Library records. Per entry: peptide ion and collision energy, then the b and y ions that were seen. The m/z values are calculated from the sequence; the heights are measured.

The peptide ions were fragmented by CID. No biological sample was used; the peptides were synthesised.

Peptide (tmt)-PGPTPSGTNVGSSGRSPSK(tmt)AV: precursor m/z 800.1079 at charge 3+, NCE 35
384.244	24	b2
481.297	3	b3
487.303	2	y7++
515.814	3	y8++
546.381	9	y3
559.330	5	y9++
582.345	47	b4
602.846	2	y10++
631.357	14	y11++
633.413	7	y4
680.891	12	y12++
730.466	62	y5
737.912	60	y13++
788.436	14	y14++
791.413	21	b15++
817.498	48	y6
823.451	9	b7
834.929	14	b16++
860.463	9	y16++
908.989	100	y17++
924.499	10	b8
926.971	3	b18++
959.513	7	y18++
973.599	5	y7
1008.040	83	y19++
1030.621	5	y8
1036.550	53	y20++
1038.542	24	b9
1105.600	9	b19++
1117.653	5	y9
1137.610	10	b10
1194.632	7	b11
1204.685	3	y10
1261.706	14	y11
1281.664	3	b12
1360.775	3	y12
1368.696	2	b13
1425.717	3	b14
1474.818	3	y13
1632.887	2	y15
1816.971	5	y17

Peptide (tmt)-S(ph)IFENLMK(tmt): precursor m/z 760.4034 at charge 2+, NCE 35
367.725	2	y4++
376.276	100	y1
397.169	25	b1
432.247	2	y5++
505.781	4	y6++
507.316	37	y2
510.253	3	b2
562.323	9	y7++
620.400	28	y3
657.321	87	b3
734.443	73	y4
786.364	29	b4
863.486	35	y5
900.407	16	b5
1010.554	58	y6
1013.491	19	b6
1123.638	60	y7
1144.531	28	b7

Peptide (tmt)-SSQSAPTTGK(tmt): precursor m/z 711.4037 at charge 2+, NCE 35
317.202	8	b1
366.726	1	y5++
376.276	12	y1
404.234	7	b2
433.297	13	y2
445.761	1	y7++
509.790	1	y8++
532.293	17	b3
534.345	12	y3
553.306	2	y9++
619.325	36	b4
635.393	6	y4
690.362	100	b5
732.445	91	y5
787.415	2	b6
803.482	22	y6
888.462	6	b7
890.514	19	y7
989.510	5	b8
1018.573	4	y8
1046.532	4	b9
1105.605	9	y9

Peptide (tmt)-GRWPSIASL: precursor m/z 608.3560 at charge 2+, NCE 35
219.134	3	y2
407.232	9	b5++
443.293	7	b2
463.774	12	b6++
490.287	3	y5
499.293	24	b7++
542.809	100	b8++
587.340	10	y6
629.372	3	b3
773.419	3	y7
926.541	6	b6
997.578	6	b7

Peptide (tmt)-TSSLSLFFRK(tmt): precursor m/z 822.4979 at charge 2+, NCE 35
331.218	21	b1
376.276	100	y1
418.250	33	b2
470.303	5	y5++
505.282	50	b3
513.819	5	y6++
532.377	7	y2
570.361	12	y7++
613.877	5	y8++
618.366	29	b4
634.864	21	b9++
657.393	69	y9++
679.445	24	y3
705.398	64	b5
826.514	7	y4
939.598	38	y5
965.551	38	b7
1026.630	57	y6
1112.619	17	b8
1139.714	24	y7
1226.746	36	y8
1268.720	45	b9
1313.778	50	y9

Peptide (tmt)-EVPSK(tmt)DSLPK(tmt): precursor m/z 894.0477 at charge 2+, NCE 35
359.213	26	b1
376.276	21	y1
458.281	29	b2
473.328	100	y2
500.316	3	b5++
555.334	1	b3
557.829	22	b6++
573.368	3	y6++
586.413	8	y3
601.345	6	b7++
616.884	2	y7++
642.366	4	b4
657.887	24	b8++
665.411	54	y8++
673.445	82	y4
706.414	11	b9++
714.945	69	y9++
788.472	11	y5
999.624	5	b5
1114.651	97	b6
1145.729	3	y6
1201.683	11	b7
1232.761	4	y7
1314.767	53	b8
1329.814	62	y8
1411.820	4	b9
1428.883	10	y9

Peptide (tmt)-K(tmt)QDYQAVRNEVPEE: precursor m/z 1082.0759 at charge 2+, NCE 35
374.156	1	y3
587.428	11	b1
602.267	2	y5
646.374	3	b7++
715.487	8	b2
716.310	4	y6
724.836	13	y12++
781.446	8	b9++
788.866	1	y13++
830.514	79	b3
845.967	100	b10++
872.411	10	y7
895.502	82	b11++
944.028	9	b12++
971.479	3	y8
993.577	5	b4
1008.549	55	b13++
1042.516	7	y9
1121.635	5	b5
1170.575	2	y10
1192.673	6	b6
1291.741	7	b7
1333.638	65	y11
1447.842	3	b8
1448.665	3	y12
1576.724	4	y13
1690.928	4	b10
1789.996	6	b11

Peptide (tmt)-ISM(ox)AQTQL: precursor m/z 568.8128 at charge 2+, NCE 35
260.160	14	y2
343.254	12	b1
361.208	31	y3
430.286	82	b2
489.267	10	y4
577.322	10	b3
648.359	12	b4
707.339	10	y6
776.417	100	b5
794.371	8	y7
877.465	47	b6
1005.524	2	b7

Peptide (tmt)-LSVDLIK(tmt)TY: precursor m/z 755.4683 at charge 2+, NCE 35
343.254	15	b1
430.286	13	b2
529.355	11	b3
540.829	2	y7++
584.345	3	y8++
614.407	75	b7++
640.387	28	y3
644.382	100	b4
664.931	61	b8++
757.466	6	b5
866.555	73	y5
870.550	23	b6
981.582	25	y6
1080.650	12	y7
1167.682	39	y8

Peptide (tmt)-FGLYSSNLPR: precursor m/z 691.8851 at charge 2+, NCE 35
272.172	17	y2
377.239	37	b1
385.256	8	y3
434.260	35	b2
475.259	2	y8++
499.299	7	y4
547.344	63	b3
586.331	14	y5
673.363	36	y6
710.407	37	b4
797.440	19	b5
836.426	60	y7
884.472	13	b6
949.510	16	y8
998.514	70	b7
1006.532	100	y9
1111.599	69	b8
1208.651	12	b9